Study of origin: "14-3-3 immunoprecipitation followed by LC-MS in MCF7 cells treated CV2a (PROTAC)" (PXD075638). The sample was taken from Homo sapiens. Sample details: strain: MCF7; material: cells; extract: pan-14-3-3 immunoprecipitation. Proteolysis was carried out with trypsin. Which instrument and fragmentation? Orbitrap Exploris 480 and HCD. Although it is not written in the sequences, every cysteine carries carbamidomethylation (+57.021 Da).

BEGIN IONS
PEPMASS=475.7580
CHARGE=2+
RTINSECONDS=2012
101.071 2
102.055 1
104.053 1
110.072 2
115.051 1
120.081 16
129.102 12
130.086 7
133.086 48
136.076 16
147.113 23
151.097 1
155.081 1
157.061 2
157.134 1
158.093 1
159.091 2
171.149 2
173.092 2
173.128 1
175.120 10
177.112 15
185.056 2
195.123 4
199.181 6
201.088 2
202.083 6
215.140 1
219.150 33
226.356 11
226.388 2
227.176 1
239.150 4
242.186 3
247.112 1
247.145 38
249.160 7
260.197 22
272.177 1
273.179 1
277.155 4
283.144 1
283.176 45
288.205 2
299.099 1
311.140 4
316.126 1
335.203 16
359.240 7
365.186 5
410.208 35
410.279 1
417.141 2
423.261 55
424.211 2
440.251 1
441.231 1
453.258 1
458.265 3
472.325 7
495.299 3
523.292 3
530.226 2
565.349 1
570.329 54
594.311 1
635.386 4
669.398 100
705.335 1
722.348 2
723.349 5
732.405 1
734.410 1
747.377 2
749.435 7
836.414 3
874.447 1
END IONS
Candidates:
#1 SNNYLALR | 90%
Molecular formula: C41H67N13O13 | Theoretical neutral mass: 949.4981 Da | Cleavages seen: 6 of 7 | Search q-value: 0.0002 | From protein: Thrombospondin type-1 domain-containing protein 4 (THSD4, Q6ZMP0) | Organism: Homo sapiens | Precursor neutral mass: 949.501 Da
Assigned peaks: 136.076 -> imm(Y) | 175.120 -> y1 | 472.325 -> y4 | 749.435 -> y6 | 359.240 -> y3 | 202.083 -> b2 | 635.386 -> y5 | 288.205 -> y2 | 185.056 -> b2-17 | 732.405 -> y6-17 | 316.126 -> b3 | 158.093 -> y1-17 | 299.099 -> b3-17